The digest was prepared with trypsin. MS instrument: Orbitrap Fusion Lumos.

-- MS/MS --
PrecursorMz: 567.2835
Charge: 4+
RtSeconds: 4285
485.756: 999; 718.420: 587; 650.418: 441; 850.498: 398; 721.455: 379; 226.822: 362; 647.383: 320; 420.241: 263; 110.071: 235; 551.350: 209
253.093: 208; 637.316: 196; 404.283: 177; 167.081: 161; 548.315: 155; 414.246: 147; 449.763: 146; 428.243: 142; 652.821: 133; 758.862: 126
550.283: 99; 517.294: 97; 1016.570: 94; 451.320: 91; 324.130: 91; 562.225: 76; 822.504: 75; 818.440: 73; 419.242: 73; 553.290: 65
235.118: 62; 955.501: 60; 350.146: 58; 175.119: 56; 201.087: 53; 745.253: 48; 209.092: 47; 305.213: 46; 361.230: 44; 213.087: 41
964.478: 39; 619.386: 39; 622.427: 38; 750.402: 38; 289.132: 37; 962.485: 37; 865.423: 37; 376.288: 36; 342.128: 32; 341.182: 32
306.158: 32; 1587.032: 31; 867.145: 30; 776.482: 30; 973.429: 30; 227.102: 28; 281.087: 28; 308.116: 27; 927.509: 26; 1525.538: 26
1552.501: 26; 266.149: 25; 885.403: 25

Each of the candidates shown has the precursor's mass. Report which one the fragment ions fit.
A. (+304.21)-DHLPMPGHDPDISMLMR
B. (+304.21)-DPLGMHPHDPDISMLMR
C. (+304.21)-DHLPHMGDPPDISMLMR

B. Tally of matched b and y ions: 11 for A, 14 for B and 11 for C.

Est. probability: 99%
Peak annotations: 175.119 y1 +R | 306.158 y2 +M | 419.242 y3 +L | 550.283 y4 +M | 637.316 y5 +S | 750.402 y6 +I | 865.423 y7 +D | 962.485 y8 +P | 420.241 b1 +(+304.21)-D | 517.294 b2 +P | 818.440 b5 +LGM | 955.501 b6 +H | 652.821 b9^2 +PHD | 758.862 b11^2 +PD | 289.132 y2-17 | 927.509 a6 | 350.146 internal PHD | 562.225 internal PHDPD | 110.071 H immonium | 305.213 whole tag